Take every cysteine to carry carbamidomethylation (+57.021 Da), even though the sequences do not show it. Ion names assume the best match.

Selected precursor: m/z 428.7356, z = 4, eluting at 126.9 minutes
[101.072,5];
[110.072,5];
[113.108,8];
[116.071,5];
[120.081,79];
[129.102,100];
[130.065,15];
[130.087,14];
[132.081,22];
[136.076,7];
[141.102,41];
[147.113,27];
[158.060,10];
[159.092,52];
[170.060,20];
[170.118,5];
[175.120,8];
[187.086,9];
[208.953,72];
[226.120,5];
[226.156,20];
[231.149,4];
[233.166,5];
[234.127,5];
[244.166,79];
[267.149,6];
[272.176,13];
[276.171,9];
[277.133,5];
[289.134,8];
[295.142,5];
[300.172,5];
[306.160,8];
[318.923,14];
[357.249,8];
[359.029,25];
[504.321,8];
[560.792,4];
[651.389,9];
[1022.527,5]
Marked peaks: y1 +K = 147.113, y2 +P = 244.166, y3 +L = 357.249, y4 +F = 504.321, y5 +F = 651.389, b2 +LW = 300.172, y1-H2O = 129.102, y1-NH3 = 130.087, y2-H2O = 226.156, y9-NH3++ = 560.792, a2 = 272.176, Q immonium = 101.072, F immonium = 120.081, W immonium = 159.092
Assignment: LWFKQDDKFFLPK - secure
Elemental formula: C86H122N18O19
Monoisotopic mass: 1710.9134 Da
Intensity explained: 56%
Bonds covered: 6 of 12
Order not fixed by the main ion series: L1-W2, F3-K8

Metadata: The sample under study is from Homo sapiens. Experimental condition: material: peripheral blood mononuclear cells; treatment: inflammatory stimulation; extract: cytoplasmic protein fraction; method: Q Exactive, shotgun LC-MS/MS. Digestion: trypsin. Fragmented by HCD.